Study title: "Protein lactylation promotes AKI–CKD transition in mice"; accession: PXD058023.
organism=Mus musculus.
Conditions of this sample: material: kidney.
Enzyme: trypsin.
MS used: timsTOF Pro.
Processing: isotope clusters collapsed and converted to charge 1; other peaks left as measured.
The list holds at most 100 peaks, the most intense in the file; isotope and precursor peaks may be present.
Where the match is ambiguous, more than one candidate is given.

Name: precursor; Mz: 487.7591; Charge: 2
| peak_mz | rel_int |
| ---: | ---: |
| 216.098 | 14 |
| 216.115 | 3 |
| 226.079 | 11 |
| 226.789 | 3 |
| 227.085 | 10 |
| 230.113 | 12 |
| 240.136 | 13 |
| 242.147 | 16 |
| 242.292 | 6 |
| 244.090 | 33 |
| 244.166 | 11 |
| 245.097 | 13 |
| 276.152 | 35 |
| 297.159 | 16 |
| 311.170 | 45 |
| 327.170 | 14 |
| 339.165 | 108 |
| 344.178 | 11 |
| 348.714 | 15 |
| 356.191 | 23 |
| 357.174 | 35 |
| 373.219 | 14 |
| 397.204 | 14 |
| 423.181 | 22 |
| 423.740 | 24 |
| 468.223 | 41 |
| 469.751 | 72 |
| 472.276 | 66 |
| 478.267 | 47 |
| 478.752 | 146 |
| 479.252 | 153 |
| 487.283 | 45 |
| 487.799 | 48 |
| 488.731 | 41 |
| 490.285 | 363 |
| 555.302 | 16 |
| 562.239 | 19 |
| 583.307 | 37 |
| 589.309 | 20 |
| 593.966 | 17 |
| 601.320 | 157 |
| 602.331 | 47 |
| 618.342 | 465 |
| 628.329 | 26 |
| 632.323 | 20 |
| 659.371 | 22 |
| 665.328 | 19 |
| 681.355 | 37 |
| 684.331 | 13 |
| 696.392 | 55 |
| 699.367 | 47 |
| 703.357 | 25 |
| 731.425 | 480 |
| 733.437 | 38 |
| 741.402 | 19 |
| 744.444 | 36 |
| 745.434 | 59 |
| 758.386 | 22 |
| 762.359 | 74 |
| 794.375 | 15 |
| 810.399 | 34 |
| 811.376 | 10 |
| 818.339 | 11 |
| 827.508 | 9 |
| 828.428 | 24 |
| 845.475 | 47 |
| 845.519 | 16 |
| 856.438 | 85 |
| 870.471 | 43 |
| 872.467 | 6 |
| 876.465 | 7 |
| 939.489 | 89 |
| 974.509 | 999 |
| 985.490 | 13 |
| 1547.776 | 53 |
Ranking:
#1 ENLQK[hydroxyisobutyryl]EK	85%
Modifications: hydroxyisobutyrylation on K5; Elemental formula: C41H71N11O16; Matched intensity: 69%; Bonds covered: 5 of 6; Precursor neutral mass: 973.504 Da; Stretches of unproven order: E6-K7
Annotated peaks: 216.10 -> a2; 226.08 -> b2-H2O; 242.15 -> internal LQ; 244.09 -> b2; 276.15 -> y2; 339.17 -> b3-H2O; 344.18 -> internal K[hydroxyisobutyryl]E; 356.19 -> internal NLQ; 357.17 -> b3; 472.28 -> y3-H2O; 478.75 -> p-H2O++; 479.25 -> p-NH3++; 490.29 -> y3; 601.32 -> y4-NH3; 618.34 -> y4; 681.36 -> b5-H2O; 699.37 -> b5; 731.43 -> y5; 810.40 -> b6-H2O; 811.38 -> b6-NH3; 828.43 -> y6-NH3; 845.48 -> y6; 974.51 -> p